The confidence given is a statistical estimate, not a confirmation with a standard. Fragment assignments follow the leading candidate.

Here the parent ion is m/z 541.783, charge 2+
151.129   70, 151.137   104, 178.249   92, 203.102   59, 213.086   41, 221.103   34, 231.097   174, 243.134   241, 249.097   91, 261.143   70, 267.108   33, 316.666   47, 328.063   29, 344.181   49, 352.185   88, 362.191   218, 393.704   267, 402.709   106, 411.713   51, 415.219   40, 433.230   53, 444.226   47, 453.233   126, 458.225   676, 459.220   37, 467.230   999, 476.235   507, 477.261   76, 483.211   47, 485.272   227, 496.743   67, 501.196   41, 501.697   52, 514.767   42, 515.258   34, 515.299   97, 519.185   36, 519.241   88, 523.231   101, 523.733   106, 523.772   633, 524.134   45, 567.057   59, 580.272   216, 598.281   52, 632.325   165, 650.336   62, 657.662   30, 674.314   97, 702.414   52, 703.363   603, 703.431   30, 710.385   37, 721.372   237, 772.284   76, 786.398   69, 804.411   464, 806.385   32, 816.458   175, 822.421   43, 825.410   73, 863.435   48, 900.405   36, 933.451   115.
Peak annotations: b8-H2O²⁺ = 467.230; b6-H2O = 703.363; b8²⁺ = 476.235; b7-H2O = 804.411; y2-H2O = 243.134; b6 = 721.372; y3 = 362.191; y7 = 816.458; int TE = 231.097; b5-H2O = 632.325; b8-H2O = 933.451; b7-H2O²⁺ = 402.709; b2-H2O = 249.097; b4-H2O = 519.241; b6-H2O²⁺ = 352.185; y8²⁺ = 477.261; y2 = 261.143; b5 = 650.336; int TE-CO = 203.102; y4 = 433.230; y6 = 702.414; b7²⁺ = 411.713; y3-H2O = 344.181; b5-H2O²⁺ = 316.666; b7 = 822.421; int TE-H2O = 213.086; y4-H2O = 415.219; b2 = 267.108
Call: EHNRLATEL
Certainty: fairly high, 90%
Other contenders: EHNRIATEL [very low, 5%]
These differ only by I and L, which have the same mass.
Molecular formula: C45H75N15O16 | Monoisotopic mass: 1081.5516 Da | Bond coverage: 7 of 8 | Neutral mass: 1081.551 Da

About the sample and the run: The sample under study is from Homo sapiens. The sample: material: CD34-enriched hematopoietic progenitor cells from mobilized blood; clinical group: benign (no hematological malignancy); extract: HLA class I peptides (W6/32 immunoaffinity); method: nano-LC-MS/MS, Orbitrap Fusion Lumos, CID, positive. Protease treatment was omitted before the peptides were measured. Fragmented by CID.